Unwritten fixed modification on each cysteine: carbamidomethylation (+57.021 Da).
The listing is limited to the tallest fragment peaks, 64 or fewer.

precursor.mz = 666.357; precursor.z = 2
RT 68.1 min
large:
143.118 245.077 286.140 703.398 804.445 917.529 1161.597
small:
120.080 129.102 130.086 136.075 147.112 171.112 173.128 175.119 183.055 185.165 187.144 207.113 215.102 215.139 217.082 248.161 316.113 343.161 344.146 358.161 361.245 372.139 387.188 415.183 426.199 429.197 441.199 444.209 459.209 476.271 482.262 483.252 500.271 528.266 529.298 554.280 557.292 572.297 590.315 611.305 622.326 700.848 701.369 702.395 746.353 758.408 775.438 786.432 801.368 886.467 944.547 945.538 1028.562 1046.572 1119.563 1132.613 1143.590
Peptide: AVDEITLNDITK
Reliability: very strong
Mods: none; Share of listed intensity explained: 81%; Bond coverage: 10 of 11; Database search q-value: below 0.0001; From protein: Complex III subunit II (KIW84_045995, A0A9D4XLW6); Observed mass: 1330.699 Da; Residues the ladder does not order: A1-V2
Annotated peaks: y1-H2O = 129.102, y1-NH3 = 130.086, a2 = 143.118, y1 = 147.112, b2 = 171.112, internal IT-CO = 187.144, internal VD = 215.102, internal IT = 215.139, internal DE-CO = 217.082, internal DE = 245.077, y2 = 248.161, b3 = 286.140, internal LND = 343.161, internal VDE = 344.146, internal DEI = 358.161, y3 = 361.245, a4 = 387.188, b4 = 415.183, internal TLND = 444.209, internal DEIT = 459.209, y4 = 476.271, a5 = 500.271, b5 = 528.266, y5 = 590.315, b6-H2O = 611.305, y11-NH3(2+) = 622.326, y6 = 703.398, y7-H2O = 786.432, y7 = 804.445, y8 = 917.529, y9-H2O = 1028.562, y9 = 1046.572, y10-H2O = 1143.590, y10 = 1161.597

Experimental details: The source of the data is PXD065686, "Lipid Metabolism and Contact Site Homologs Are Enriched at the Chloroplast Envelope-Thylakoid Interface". The material is from Lathyrus oleraceus. The sample: material: chloroplast membrane fraction; extract: sucrose gradient membrane fraction, in-gel tryptic digest. Digestion of the proteins employed trypsin. Acquisition instrument: Orbitrap Eclipse.